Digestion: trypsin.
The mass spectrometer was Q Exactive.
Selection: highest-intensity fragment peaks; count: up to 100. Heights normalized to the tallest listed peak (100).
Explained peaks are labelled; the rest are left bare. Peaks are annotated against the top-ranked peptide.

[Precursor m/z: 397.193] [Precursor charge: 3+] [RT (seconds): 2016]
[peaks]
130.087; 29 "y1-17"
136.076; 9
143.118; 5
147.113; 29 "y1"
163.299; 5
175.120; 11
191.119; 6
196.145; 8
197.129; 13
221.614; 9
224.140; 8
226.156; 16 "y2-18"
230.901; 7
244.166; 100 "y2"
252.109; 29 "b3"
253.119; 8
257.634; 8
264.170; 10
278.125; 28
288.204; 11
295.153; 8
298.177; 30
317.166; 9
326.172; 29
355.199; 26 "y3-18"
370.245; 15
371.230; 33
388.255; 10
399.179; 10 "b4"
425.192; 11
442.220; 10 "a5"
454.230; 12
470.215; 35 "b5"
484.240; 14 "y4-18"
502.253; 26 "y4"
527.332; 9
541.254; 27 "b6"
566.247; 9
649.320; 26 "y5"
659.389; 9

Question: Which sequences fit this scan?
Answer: GGHFAAFEEPK
Match confidence: confident, 99%
Alternative assignments: none